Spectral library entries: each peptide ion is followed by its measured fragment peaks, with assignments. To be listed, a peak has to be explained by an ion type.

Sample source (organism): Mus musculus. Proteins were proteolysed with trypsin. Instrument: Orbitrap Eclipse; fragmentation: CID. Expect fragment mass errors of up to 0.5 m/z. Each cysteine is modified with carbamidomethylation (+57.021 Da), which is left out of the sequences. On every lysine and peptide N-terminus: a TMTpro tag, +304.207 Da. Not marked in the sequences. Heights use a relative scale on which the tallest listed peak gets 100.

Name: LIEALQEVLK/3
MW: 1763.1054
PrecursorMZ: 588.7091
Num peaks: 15
418.38 8 b1
422.93 11 b5(2+)
451.49 88 y1
452.54 17 y1 iso1
503.58 6 a2
531.44 14 b2
551.41 37 b7(2+)
564.65 68 y2
601.28 73 b8(2+)
657.81 100 b9(2+)
663.69 9 y3
731.62 17 b4
732.81 9 b4 iso1
844.63 22 b5
845.72 11 b5 iso1
How sure: confident

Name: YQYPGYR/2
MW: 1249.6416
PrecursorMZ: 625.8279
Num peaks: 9
468.45 21 b1
475.36 42 y4-17
492.45 31 y4
596.60 39 b2
731.53 9 a3
759.59 100 b3
783.49 28 y6
913.62 23 b5
1076.72 22 b6
How sure: confident

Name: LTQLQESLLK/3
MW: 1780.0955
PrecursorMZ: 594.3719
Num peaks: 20
381.03 11 b4(2+)
418.51 3 b1
445.11 14 b5(2+)
451.45 83 y1
509.79 36 b6(2+)
543.88 21 b7-18(2+)
552.89 16 b7(2+)
564.57 83 y2
565.62 19 y2 iso1
600.82 35 b8-18(2+)
609.41 22 b8(2+)
647.70 13 b3
666.34 100 b9(2+)
677.62 3 y3
760.54 11 b4
761.50 5 b4 iso1
764.63 4 y4
888.69 3 b5
889.62 2 b5 iso1
1086.73 6 b7-18
How sure: confident

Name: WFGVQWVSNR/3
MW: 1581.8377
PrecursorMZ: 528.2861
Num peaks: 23
331.36 26 y5(2+)
348.30 11 b3(2+)
376.31 77 y3
377.34 4 y3 iso1
386.49 20 y6-18(2+)
395.38 45 y6(2+)
444.97 6 y7(2+)
461.99 38 b5(2+)
475.42 71 y4
476.35 5 y4 iso1
555.08 96 b6(2+)
604.72 100 b7(2+)
638.53 11 b2
647.95 19 b8(2+)
661.50 95 y5
662.41 11 y5 iso1
695.68 74 b3
789.47 43 y6
790.56 7 y6 iso1
794.63 41 b4
795.55 6 b4 iso1
922.69 45 b5
923.64 8 b5 iso1
How sure: confident

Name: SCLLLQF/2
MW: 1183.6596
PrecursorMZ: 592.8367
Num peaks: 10
276.08 18 y2-18
294.22 28 y2
407.36 13 y3
520.17 5 y4
584.01 29 p-18(2+)
665.41 18 b3
778.60 82 b4
793.42 4 y6
891.64 100 b5
1019.59 3 b6
How sure: confident